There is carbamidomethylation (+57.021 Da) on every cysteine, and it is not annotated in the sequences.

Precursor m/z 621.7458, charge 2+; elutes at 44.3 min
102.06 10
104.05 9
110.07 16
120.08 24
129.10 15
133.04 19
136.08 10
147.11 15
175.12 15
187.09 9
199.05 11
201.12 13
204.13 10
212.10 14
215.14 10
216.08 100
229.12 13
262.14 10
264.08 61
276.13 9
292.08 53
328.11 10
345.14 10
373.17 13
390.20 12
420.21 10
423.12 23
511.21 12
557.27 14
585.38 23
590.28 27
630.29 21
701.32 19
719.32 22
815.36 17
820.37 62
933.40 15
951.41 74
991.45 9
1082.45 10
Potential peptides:
* CMMTEAEQDK	near certain, 99%
Modifications: only the fixed ones
Elemental formula: C47H79N13O20S3
Monoisotopic mass: 1241.4726 Da
Mass error: +3.5 ppm
Protein: Protein Niban 2 (NIBAN2, Q96TA1)
Location: 173-182
Species: Homo sapiens
Order not fixed by the main ion series: A6-E7
Interpreted peaks: 951.41 (y(8)), 820.37 (y(7)), 264.08 (a(2)), 292.08 (b(2)), 590.28 (y(5)), 423.12 (b(3)), 719.32 (y(6)), 133.04 (a(1)), 701.32 (y(6)-H2O), 129.10 (y(1)-H2O), 147.11 (y(1)), 933.40 (y(8)-H2O), 373.17 (y(3)-NH3), 390.20 (y(3)), 1082.45 (y(9)), 262.14 (y(2)), 102.06 (imm(E)), 104.05 (imm(M))

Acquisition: Organism(s): Homo sapiens. Recorded for this sample: material: colorectal tissue, microdissected cells (FFPE); clinical group: normal mucosa. Peptides were fragmented with HCD.